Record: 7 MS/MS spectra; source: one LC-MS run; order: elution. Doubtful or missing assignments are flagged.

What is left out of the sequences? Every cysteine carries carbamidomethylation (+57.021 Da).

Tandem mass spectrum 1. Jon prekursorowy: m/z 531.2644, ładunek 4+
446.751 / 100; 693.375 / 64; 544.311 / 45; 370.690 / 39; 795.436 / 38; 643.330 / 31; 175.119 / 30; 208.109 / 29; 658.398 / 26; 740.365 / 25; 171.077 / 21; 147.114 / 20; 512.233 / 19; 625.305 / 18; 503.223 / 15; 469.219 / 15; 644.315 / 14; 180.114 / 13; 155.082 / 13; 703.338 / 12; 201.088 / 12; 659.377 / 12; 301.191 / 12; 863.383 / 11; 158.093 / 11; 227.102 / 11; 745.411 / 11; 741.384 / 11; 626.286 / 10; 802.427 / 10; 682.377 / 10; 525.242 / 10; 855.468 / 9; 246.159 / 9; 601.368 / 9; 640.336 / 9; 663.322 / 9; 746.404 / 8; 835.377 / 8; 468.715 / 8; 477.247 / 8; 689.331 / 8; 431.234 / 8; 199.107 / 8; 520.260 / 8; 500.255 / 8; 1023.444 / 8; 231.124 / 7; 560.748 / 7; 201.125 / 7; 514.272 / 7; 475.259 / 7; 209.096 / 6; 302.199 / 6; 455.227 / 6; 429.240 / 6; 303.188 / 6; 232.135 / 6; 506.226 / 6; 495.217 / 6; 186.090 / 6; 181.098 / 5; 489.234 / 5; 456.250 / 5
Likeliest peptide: KHPGGGESDASPEAGSGGGGVALK
Probability correct: 90%
Elemental formula: C87H140N28O34 | Backbone bonds with an ion: 9 of 23 | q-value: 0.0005 | Species: Homo sapiens | Residues the ladder does not order: K1-E7, S8-A10, E13-A14, G18-L23
Annotated peaks: 658.398 -> y8, 147.114 -> y1, 512.233 -> b11++, 503.223 -> b11-H2O++, 301.191 -> y7++, 745.411 -> y9, 802.427 -> y10, 855.468 -> y11-H2O, 601.368 -> y7, 663.322 -> b7, 468.715 -> b10++, 1023.444 -> b11, 560.748 -> b12++

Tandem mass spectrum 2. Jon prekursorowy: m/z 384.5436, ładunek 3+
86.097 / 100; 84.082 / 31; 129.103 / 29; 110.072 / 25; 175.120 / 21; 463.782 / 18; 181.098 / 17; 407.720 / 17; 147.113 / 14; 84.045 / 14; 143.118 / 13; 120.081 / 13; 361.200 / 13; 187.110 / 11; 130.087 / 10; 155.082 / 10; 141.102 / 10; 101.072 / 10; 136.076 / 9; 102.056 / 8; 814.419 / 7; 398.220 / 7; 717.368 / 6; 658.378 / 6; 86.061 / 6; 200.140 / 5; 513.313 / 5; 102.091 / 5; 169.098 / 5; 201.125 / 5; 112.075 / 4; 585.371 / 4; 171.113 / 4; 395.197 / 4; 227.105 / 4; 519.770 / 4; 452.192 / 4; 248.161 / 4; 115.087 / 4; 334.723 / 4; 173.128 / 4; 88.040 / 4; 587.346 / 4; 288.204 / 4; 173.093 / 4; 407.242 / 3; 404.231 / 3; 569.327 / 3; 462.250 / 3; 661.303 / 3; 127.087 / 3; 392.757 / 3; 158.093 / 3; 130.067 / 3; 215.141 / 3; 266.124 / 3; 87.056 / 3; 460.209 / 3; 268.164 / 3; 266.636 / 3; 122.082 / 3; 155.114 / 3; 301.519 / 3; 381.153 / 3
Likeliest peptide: LDGAHAPELTK
Probability correct: 95%
Elemental formula: C50H82N14O17 | Backbone bonds with an ion: 7 of 10 | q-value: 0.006 | Species: Homo sapiens | Residues the ladder does not order: G3-A4, P7-L9
Annotated peaks: 86.097 -> Imm-L/I, 84.082 -> Imm-K-NH3, 129.103 -> y1-H2O, 110.072 -> Imm-H, 147.113 -> y1, 84.045 -> Imm-E-H2O, 130.087 -> y1-NH3, 102.056 -> Imm-E, 398.220 -> y7++, 658.378 -> y6, 201.125 -> a2, 519.770 -> y10++, 248.161 -> y2, 88.040 -> Imm-D, 587.346 -> y5, 569.327 -> y5-H2O, 462.250 -> y9++, 266.124 -> int GAH, 381.153 -> int DGAH

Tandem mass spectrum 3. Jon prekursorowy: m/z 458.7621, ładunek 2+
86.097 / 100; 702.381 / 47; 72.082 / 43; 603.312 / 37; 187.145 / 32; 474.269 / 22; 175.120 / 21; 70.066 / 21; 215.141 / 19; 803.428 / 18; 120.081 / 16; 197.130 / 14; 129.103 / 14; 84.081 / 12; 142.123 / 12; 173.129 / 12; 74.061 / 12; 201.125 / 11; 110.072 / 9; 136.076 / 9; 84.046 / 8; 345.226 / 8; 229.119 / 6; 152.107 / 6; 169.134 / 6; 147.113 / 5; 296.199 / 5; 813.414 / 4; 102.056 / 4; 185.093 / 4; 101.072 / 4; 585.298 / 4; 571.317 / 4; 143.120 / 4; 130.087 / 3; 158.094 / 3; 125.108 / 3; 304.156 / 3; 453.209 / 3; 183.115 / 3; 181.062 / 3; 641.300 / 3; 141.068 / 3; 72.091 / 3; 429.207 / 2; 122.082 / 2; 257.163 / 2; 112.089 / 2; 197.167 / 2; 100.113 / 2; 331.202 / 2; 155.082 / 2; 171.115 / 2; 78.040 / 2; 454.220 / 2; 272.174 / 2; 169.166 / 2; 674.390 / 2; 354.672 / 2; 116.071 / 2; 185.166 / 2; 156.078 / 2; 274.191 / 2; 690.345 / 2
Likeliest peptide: LTVEEAVR
Probability correct: 99%
Elemental formula: C39H69N11O14 | Backbone bonds with an ion: 7 of 7 | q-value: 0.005 | Residues the ladder does not order: none
Annotated peaks: 86.097 -> Imm-L/I, 702.381 -> y6, 72.082 -> Imm-V, 603.312 -> y5, 187.145 -> a2, 474.269 -> y4, 175.120 -> y1, 215.141 -> b2, 803.428 -> y7, 197.130 -> b2-H2O, 173.129 -> int TV-CO, 74.061 -> Imm-T, 201.125 -> int TV, 84.046 -> Imm-E-H2O, 345.226 -> y3, 229.119 -> int VE, 296.199 -> b3-H2O, 102.056 -> Imm-E, 585.298 -> y5-H2O, 143.120 -> int AV-CO, 158.094 -> y1-NH3, 183.115 -> int TV-H2O, 257.163 -> y2-NH3, 112.089 -> Imm-R-NH3, 171.115 -> int AV, 274.191 -> y2

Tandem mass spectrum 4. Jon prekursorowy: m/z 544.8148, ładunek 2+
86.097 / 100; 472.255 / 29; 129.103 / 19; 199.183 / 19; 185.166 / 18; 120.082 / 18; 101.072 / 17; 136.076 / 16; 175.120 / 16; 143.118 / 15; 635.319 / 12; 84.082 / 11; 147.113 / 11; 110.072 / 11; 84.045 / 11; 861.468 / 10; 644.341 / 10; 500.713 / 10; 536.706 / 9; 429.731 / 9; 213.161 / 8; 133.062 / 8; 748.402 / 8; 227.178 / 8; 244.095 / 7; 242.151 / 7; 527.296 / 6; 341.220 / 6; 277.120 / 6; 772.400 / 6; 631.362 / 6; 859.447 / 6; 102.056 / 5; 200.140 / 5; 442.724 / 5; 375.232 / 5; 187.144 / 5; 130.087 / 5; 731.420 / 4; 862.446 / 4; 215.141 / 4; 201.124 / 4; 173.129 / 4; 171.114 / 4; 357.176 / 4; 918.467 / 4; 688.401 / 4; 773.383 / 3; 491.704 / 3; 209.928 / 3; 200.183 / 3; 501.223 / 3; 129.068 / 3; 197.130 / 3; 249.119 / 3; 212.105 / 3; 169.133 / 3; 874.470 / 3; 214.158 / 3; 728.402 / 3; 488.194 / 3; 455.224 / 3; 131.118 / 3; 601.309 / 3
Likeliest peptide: VLQLYPNNK
Probability correct: 85%
Elemental formula: C50H81N13O14 | Backbone bonds with an ion: 5 of 8 | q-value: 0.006 | Species: Homo sapiens | Residues the ladder does not order: V1-L2, P6-N8
Annotated peaks: 86.097 -> Imm-L/I, 472.255 -> y4, 129.103 -> y1-H2O, 185.166 -> a2, 101.072 -> Imm-Q, 136.076 -> Imm-Y, 635.319 -> y5, 84.082 -> Imm-K-NH3, 147.113 -> y1, 84.045 -> Imm-Q-NH3, 213.161 -> b2, 748.402 -> y6, 341.220 -> b3, 130.087 -> y1-NH3, 455.224 -> y4-NH3

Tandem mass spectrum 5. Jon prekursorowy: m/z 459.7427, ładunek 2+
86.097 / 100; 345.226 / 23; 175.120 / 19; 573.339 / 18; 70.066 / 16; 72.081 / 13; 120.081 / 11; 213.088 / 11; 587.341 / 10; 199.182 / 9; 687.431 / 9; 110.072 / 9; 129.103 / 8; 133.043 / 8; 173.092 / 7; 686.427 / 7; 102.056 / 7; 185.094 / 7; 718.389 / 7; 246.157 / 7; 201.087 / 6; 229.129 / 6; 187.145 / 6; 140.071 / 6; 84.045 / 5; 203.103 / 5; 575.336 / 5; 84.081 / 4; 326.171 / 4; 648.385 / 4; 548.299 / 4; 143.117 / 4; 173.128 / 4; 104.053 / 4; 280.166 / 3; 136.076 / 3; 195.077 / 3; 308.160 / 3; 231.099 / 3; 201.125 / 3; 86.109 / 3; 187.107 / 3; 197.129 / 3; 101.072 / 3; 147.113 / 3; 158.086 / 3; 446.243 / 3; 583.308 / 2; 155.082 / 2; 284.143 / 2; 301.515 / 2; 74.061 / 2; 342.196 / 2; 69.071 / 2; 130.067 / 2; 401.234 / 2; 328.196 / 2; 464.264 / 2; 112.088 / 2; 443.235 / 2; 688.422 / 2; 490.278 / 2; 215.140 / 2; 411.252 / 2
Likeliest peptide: AEMELGLR
Probability correct: 40%
Annotated peaks: 86.097 -> Imm-L/I, 345.226 -> y3, 175.120 -> y1, 587.341 -> y5, 173.092 -> a2, 102.056 -> Imm-E, 718.389 -> y6, 201.087 -> b2, 84.045 -> Imm-E-H2O, 104.053 -> Imm-M, 328.196 -> y3-NH3

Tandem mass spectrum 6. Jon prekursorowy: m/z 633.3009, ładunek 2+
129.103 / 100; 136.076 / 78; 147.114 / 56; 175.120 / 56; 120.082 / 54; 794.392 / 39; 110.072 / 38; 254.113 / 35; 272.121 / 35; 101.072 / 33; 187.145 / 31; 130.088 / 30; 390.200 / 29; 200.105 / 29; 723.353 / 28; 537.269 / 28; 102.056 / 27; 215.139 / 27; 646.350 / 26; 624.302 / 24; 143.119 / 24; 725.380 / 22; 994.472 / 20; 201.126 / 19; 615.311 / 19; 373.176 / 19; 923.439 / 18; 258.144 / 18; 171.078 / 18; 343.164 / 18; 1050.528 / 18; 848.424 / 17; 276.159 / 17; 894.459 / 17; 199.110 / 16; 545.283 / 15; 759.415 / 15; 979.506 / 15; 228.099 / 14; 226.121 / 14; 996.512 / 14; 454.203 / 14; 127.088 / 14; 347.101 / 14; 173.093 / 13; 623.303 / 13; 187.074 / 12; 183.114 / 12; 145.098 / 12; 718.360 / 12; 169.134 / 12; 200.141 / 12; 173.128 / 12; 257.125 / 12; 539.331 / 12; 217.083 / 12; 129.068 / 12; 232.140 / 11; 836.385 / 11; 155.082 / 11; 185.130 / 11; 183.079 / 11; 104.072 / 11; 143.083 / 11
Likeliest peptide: RDAEAWFNEK
Probability correct: 90%
Elemental formula: C56H80N16O18 | Backbone bonds with an ion: 8 of 9 | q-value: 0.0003 | Residues the ladder does not order: R1-D2
Annotated peaks: 129.103 -> y1-H2O, 147.114 -> y1, 120.082 -> Imm-F, 794.392 -> y6, 130.088 -> y1-NH3, 390.200 -> y3, 723.353 -> y5, 537.269 -> y4, 102.056 -> Imm-E, 624.302 -> p-H2O++, 994.472 -> y8, 373.176 -> y3-NH3, 923.439 -> y7, 258.144 -> y2-H2O, 276.159 -> y2, 454.203 -> b4-H2O

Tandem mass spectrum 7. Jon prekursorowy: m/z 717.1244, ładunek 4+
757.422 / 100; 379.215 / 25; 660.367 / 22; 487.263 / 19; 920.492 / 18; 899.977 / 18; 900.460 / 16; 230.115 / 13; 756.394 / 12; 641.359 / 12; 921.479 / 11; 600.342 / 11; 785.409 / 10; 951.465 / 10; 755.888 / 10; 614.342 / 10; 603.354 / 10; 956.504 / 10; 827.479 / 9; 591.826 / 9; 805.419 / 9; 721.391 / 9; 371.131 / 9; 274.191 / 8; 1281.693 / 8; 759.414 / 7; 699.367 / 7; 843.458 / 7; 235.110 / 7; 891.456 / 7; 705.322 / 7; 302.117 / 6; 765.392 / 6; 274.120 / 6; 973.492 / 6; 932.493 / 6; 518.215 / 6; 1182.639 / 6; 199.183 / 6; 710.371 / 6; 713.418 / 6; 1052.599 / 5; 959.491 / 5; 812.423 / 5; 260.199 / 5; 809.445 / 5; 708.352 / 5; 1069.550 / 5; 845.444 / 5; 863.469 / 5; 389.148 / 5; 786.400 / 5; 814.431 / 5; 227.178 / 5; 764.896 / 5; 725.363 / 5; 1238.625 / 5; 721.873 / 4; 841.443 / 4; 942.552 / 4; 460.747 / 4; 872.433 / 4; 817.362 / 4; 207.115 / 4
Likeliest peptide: TQPLQHHNLLVCSVNGFYPGSIEVR
Probability correct: 90%
Elemental formula: C127H197N37O37S | Backbone bonds with an ion: 11 of 24 | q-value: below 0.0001 | Species: Homo sapiens | Residues the ladder does not order: T1-Q2, P3-L9, C12-S13, N15-F17, S21-E23, V24-R25
Annotated peaks: 757.422 -> y7, 379.215 -> y7++, 660.367 -> y6, 920.492 -> y8, 230.115 -> b2, 756.394 -> b13-H2O++ isotope, 641.359 -> b11++, 755.888 -> b13-H2O++, 603.354 -> y5, 591.826 -> b10++, 805.419 -> b14-H2O++, 274.191 -> y2, 1281.693 -> b11, 891.456 -> b16-NH3++, 765.392 -> b13++ isotope, 973.492 -> b17++, 1182.639 -> b10, 199.183 -> int LL-CO, 1069.550 -> b9, 814.431 -> b14++, 227.178 -> int LL, 764.896 -> b13++, 1238.625 -> y11, 460.747 -> y8++

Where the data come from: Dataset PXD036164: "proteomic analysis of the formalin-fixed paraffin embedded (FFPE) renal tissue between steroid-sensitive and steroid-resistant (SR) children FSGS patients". Origin (species): Homo sapiens. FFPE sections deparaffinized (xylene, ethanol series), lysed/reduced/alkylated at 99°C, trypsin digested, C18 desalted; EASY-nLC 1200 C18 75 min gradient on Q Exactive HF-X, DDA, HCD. Digest: trypsin. Fragmentation: HCD.